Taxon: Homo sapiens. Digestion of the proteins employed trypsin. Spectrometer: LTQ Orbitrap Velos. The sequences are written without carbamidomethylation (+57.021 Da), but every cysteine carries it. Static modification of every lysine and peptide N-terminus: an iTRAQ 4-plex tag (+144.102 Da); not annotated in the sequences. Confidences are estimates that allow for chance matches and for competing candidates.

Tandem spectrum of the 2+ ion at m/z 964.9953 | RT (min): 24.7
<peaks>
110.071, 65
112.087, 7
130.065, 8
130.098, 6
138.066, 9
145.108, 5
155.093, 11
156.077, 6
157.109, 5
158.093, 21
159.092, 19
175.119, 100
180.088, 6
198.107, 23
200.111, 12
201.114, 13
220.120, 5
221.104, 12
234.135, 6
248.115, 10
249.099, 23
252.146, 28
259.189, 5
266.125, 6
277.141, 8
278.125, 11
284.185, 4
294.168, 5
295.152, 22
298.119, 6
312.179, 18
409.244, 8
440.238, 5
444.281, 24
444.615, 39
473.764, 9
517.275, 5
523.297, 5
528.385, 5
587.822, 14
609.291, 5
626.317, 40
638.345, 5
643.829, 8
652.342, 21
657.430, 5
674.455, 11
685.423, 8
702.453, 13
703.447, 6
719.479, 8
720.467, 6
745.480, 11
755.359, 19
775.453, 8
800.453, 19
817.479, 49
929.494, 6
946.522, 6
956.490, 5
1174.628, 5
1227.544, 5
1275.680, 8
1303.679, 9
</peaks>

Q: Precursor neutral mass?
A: The m/z less the proton mass (1.00728), all multiplied by 2, is 1927.976 Da.

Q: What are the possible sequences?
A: RKEDEVEEWQHR
Conf.: 99%

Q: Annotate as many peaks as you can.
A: 175.119 y1, 312.179 y2, 440.238 y3, 626.317 y4, 755.359 y5, 1227.544 y9, 702.453 b3, 817.479 b4, 946.522 b5, 523.297 b6^2, 1174.628 b7, 587.822 b7^2, 1303.679 b8, 652.342 b8^2, 157.109 y1-18, 158.093 y1-17, 294.168 y2-18, 295.152 y2-17, 609.291 y4-17, 685.423 b3-17, 800.453 b4-17, 929.494 b5-17, 643.829 b8-17^2, 674.455 a3, 1275.680 a8, 956.490 precursor-17^2, 266.125 int. QH, 517.275 int. KED, 110.071 immonium H, 112.087 immonium R-17, 159.092 immonium W, 145.108 intact tag, 703.447 b3+i

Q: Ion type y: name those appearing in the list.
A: y1, y2, y3, y4, y5 and y9.

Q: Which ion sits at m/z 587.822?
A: m/z 587.822 = b7^2; the first 7 residues (RKEDEVE), charge 2+.

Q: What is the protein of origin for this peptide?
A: Ezrin (EZR, P15311), residues 437 to 448.